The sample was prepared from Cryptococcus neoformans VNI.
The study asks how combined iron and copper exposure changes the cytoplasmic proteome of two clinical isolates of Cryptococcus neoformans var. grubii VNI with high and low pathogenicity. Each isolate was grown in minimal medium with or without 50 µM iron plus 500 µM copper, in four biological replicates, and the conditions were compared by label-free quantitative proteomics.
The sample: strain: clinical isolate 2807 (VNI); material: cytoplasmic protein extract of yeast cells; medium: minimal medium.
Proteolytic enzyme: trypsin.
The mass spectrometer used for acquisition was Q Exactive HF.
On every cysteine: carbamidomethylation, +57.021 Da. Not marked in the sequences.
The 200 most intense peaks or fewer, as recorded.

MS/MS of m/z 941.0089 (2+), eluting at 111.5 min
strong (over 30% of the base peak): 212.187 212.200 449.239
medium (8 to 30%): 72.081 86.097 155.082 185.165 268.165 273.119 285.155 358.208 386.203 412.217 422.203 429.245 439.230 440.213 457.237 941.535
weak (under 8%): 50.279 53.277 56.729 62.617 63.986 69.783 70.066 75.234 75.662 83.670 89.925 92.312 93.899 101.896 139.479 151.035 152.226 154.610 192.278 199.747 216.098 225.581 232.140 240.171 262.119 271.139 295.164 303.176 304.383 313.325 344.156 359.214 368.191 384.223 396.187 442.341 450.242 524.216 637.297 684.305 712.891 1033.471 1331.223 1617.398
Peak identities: immonium L/I 86.097, b5 457.237, b3 273.119, b5-NH3 440.213, b5-H2O 439.230, a5 429.245, b4 386.203, a4 358.208, int(NGL) 285.155, y12++ 712.891, immonium P 70.066, b2 216.098, a4 isotope 359.214, b4-H2O 368.191
First choice: TNGLAPSIPEDLYHLIK [very likely]
Chemical formula: C86H137N21O26 | Theoretical neutral mass: 1880.0044 Da | Mass error: -0.6 ppm | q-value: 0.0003 | Source protein: Small subunit ribosomal protein S13e (CNAG_01153, J9VKK2) | Organism: Cryptococcus neoformans | Neutral mass: 1880.003 Da | Order not shown by the fragments: T1-N2, P6-K17